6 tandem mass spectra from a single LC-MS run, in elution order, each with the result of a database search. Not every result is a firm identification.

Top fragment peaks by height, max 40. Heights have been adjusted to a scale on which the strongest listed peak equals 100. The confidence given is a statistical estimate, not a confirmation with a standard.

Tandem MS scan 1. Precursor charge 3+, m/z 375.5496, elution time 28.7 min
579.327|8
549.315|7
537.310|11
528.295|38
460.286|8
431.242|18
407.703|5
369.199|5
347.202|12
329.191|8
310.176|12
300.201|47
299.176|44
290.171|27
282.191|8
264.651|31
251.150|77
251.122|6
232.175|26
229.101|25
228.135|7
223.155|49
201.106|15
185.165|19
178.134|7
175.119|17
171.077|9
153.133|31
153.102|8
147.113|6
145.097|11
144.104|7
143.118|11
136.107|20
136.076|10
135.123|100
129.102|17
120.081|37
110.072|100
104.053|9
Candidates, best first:
1. HLPK[+6.0201]DPMFK[+6.0201]	99%
Precursor neutral mass: 1123.627 Da
Order not fixed by the main ion series: H1-L2, P3-D5
Peaks accounted for: 104.053 is immonium M; 110.072 is immonium H; 120.081 is immonium F; 135.123 is y1-H2O; 136.107 is y1-NH3; 153.133 is y1; 201.106 is int(PM-CO); 223.155 is a2; 229.101 is int(PM); 232.175 is int(PK[+6.0201]); 251.150 is b2; 264.651 is y4(2+); 282.191 is y2-H2O; 290.171 is b5-H2O(2+); 299.176 is b5(2+); 300.201 is y2; 347.202 is int(PK[+6.0201]D); 431.242 is y3; 460.286 is int(LPK[+6.0201]D); 528.295 is y4

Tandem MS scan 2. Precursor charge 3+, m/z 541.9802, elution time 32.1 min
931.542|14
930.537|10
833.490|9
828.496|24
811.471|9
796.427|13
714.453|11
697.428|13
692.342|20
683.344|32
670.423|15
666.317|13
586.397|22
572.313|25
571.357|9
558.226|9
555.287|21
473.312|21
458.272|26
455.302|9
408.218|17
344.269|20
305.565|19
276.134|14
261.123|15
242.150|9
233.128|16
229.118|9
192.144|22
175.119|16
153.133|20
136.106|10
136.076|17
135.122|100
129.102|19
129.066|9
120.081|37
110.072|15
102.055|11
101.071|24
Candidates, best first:
1. K[+6.0201]GTDFQLNQLEGK[+6.0201]K[+6.0201]	99%
Precursor neutral mass: 1622.919 Da
Order not fixed by the main ion series: K1-G2, T3-D4, G12-K13
Peaks accounted for: 101.071 is immonium Q; 102.055 is immonium E; 120.081 is immonium F; 135.122 is y1-H2O; 136.106 is y1-NH3; 153.133 is y1; 175.119 is b2-NH3; 192.144 is b2; 242.150 is int(QL); 276.134 is int(FQ); 344.269 is y3; 408.218 is b4; 455.302 is y4-H2O; 473.312 is y4; 555.287 is b5; 586.397 is y5; 666.317 is b6-NH3; 683.344 is b6; 697.428 is y6-NH3; 714.453 is y6; 796.427 is b7; 811.471 is y7-NH3; 828.496 is y7

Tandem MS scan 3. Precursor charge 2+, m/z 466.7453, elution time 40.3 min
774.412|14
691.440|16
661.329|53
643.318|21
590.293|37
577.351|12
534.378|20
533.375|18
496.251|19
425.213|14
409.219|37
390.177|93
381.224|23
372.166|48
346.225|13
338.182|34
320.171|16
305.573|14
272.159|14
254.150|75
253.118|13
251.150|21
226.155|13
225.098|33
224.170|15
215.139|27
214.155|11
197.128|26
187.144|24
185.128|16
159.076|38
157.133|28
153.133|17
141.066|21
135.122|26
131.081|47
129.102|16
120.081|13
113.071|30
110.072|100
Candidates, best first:
1. GTLASIHSF	99%
Source protein: Bone marrow proteoglycan (Prg2, Q61878)
Precursor neutral mass: 931.476 Da
Order not fixed by the main ion series: G1-T2, S5-I6, S8-F9
Peaks accounted for: 110.072 is immonium H; 120.081 is immonium F; 131.081 is a2; 141.066 is b2-H2O; 157.133 is int(LA-CO); 159.076 is b2; 185.128 is int(LA); 187.144 is int(TL-CO); 197.128 is int(TL-H2O); 215.139 is int(TL); 225.098 is int(HS); 251.150 is int(IH); 253.118 is y2; 254.150 is b3-H2O; 272.159 is b3; 320.171 is int(SIH-H2O); 338.182 is int(SIH); 372.166 is y3-H2O; 390.177 is y3; 409.219 is int(ASIH); 425.213 is int(SIHS); 590.293 is y5; 643.318 is y6-H2O; 661.329 is y6; 774.412 is y7

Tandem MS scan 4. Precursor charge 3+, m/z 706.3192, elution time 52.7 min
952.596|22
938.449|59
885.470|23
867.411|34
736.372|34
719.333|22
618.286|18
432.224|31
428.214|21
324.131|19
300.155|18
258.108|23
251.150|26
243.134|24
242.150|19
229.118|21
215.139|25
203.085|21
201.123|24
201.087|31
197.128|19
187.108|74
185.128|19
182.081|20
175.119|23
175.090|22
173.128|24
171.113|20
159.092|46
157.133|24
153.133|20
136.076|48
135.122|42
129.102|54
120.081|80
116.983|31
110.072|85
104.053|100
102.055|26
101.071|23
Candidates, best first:
1. NVAHNSLMAMAEETGEHLY	90%
Source protein: Complement C4-B (C4b, P01029)
Precursor neutral mass: 2115.936 Da
Order not fixed by the main ion series: N1-L7, M10-E13, G15-E16, H17-L18
Peaks accounted for: 102.055 is immonium E; 104.053 is immonium M; 110.072 is immonium H; 136.076 is immonium Y; 182.081 is y1; 324.131 is int(GEH); 432.224 is y3; 618.286 is y5; 719.333 is y6; 736.372 is b7; 867.411 is b8; 938.449 is b9

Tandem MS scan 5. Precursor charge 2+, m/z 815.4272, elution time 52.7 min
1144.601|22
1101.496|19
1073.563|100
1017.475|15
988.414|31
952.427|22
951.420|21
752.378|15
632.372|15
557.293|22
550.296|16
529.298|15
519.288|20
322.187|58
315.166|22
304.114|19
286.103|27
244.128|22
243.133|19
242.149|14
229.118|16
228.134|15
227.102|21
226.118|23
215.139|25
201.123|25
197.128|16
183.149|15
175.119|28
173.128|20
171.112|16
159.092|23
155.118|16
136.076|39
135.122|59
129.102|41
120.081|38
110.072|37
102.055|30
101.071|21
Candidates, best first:
1. KDELAPPTLDLDFR	90%
Source protein: Titin (Ttn, A2ASS6)
Precursor neutral mass: 1628.840 Da
Order not fixed by the main ion series: K1-D2, E3-L4, P6-D10, L11-D12
Peaks accounted for: 102.055 is immonium E; 120.081 is immonium F; 175.119 is y1; 226.118 is b2-H2O; 227.102 is b2-NH3; 244.128 is b2; 322.187 is y2; 529.298 is a5; 550.296 is y4; 557.293 is b5; 1073.563 is y9; 1144.601 is y10

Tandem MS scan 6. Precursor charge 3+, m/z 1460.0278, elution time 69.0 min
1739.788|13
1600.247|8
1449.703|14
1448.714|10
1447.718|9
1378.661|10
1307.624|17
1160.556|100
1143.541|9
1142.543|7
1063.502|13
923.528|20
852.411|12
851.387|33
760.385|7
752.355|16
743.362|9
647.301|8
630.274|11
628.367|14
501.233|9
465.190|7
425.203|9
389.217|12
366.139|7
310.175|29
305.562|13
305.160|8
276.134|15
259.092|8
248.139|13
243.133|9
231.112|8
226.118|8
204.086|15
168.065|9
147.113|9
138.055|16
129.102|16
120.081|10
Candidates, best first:
1. QFLEELLTTQC[+57.0215]DRFSQEEIKNMWAAFPPDVGGNVDYK isolated at M+2	80%
Precursor neutral mass: 4377.062 Da (M+2 peak)
Peaks accounted for: 120.081 is immonium F; 129.102 is y1-H2O; 147.113 is y1; 243.133 is int(LE); 248.139 is a2; 259.092 is int(EE); 276.134 is b2; 310.175 is y2; 389.217 is b3; 425.203 is y3; 501.233 is b4-NH3; 630.274 is b5-NH3; 647.301 is b5; 743.362 is b6-NH3; 752.355 is y7; 760.385 is b6; 1063.502 is y10; 1142.543 is y11-H2O; 1143.541 is y11-H2O M+1; 1160.556 is y11; 1307.624 is y12; 1378.661 is y13; 1449.703 is y14; 1600.247 is b26-NH3(2+)

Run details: The sample derives from Mus musculus. Sample details: treatment: pulsed SILAC heavy lysine diet. Protein cleavage by trypsin. Fragmentation was carried out by HCD.